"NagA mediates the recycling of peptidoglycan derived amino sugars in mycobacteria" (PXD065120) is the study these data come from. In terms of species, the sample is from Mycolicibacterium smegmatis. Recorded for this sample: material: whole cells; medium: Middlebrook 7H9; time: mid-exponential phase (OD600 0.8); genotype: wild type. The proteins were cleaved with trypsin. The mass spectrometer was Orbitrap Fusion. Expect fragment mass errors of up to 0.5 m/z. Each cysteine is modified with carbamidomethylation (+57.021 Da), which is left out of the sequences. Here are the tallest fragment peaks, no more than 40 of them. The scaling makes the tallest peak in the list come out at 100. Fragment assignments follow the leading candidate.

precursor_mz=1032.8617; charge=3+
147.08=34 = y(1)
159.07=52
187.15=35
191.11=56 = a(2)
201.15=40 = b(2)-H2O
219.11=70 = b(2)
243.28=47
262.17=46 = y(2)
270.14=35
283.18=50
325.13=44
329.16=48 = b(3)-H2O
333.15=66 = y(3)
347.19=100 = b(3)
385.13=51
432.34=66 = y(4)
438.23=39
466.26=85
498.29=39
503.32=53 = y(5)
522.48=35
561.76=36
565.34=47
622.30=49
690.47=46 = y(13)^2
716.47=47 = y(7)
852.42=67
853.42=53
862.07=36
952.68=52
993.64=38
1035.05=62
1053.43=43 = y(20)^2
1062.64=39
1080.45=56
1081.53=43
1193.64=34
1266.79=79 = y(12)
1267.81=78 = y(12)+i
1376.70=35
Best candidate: M[+15.9949]AQTGSSLAELADAMHSLPQVLINVAVADK
Est. probability: 0.90
Chemical formula: C132H222N36O45S2 | Monoisotopic mass: 3095.5631 Da | Error: +0.0 ppm | Protein: Phosphoglucosamine mutase (glmM, A0QSQ1) | Protein positions: 360-389 | Protein's organism: Mycolicibacterium smegmatis | Measured neutral mass: 3095.563 Da